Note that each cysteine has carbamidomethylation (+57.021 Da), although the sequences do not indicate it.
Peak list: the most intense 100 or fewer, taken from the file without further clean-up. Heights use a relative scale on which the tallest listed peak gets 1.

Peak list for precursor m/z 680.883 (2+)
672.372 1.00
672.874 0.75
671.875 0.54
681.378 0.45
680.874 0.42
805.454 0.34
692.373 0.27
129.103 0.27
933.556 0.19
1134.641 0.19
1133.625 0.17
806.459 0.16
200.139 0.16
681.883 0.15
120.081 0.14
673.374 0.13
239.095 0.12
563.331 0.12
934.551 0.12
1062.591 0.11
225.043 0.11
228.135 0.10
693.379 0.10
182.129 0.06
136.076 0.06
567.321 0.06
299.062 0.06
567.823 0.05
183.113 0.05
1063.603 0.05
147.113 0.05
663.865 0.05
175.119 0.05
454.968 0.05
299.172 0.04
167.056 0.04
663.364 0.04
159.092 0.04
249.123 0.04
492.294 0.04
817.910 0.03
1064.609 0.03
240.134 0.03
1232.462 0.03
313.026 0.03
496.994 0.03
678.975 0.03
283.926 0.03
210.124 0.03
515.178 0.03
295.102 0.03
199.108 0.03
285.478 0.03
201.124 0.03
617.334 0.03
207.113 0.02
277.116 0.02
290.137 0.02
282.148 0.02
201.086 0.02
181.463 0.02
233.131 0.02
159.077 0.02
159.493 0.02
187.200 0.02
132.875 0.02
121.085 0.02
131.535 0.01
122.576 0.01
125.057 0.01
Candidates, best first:
1. QVAEKLEAFLGR (99%)
PTMs: none; Chemical formula: C61H101N17O18; Calculated mass: 1359.7510 Da; Bonds covered: 8 of 11; Organism: Homo sapiens; Measured neutral mass: 1359.751 Da; Order taken from the database: Q1-V2, F9-G11
Assignments:
  120.081 Imm-F
  121.085 Imm-F isotope
  175.119 y1
  200.139 a2
  201.086 internal AE
  210.124 b2-H2O
  228.135 b2
  282.148 b3-NH3
  299.172 b3
  492.294 y4
  563.331 y5
  567.321 y10++
  567.823 y10++ isotope
  671.875 precursor-H2O++
  672.372 precursor-NH3++
  672.874 precursor-NH3++ isotope
  673.374 precursor-NH3++ 2nd isotope
  692.373 y6
  693.379 y6 isotope
  805.454 y7
  806.459 y7 isotope
  933.556 y8
  1062.591 y9
  1063.603 y9 isotope
  1064.609 y9 2nd isotope
  1133.625 y10

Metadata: Source organism: Homo sapiens. Peptides were produced with trypsin as the protease. Fragmentation method: HCD.